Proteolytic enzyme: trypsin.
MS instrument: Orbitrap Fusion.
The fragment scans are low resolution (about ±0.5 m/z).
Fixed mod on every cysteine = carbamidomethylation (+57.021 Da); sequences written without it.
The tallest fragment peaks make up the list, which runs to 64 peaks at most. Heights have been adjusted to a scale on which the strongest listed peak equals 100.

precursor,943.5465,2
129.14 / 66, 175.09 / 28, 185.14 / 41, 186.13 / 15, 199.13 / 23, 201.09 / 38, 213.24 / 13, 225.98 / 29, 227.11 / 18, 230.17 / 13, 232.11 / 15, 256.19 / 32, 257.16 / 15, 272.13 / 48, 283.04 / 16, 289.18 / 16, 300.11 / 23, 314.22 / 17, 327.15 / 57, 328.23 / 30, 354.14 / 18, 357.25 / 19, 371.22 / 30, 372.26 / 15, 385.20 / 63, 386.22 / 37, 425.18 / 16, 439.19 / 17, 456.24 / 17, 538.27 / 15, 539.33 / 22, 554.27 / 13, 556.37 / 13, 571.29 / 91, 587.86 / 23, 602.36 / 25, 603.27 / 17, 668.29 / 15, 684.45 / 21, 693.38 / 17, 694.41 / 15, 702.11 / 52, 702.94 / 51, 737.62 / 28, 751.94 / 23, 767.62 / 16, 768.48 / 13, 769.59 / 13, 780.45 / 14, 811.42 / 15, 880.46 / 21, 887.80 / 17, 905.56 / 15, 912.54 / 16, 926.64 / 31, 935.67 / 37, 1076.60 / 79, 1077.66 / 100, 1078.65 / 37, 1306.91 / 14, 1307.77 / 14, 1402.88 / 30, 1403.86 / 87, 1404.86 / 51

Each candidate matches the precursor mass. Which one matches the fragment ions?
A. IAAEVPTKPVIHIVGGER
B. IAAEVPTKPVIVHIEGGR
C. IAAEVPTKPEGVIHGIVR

The answer is B. For the b and y ions, the match counts are 11 for A, 14 for B and 10 for C.

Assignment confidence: very high
Fragment annotation:
1076.60 → y10
385.20 → b4
702.11 → y13++
272.13 → y3-NH3
185.14 → b2
256.19 → b3
1402.88 → y13
175.09 → y1
751.94 → y14++
880.46 → y8
357.25 → a4
456.24 → a5
289.18 → y3
232.11 → y2
668.29 → y6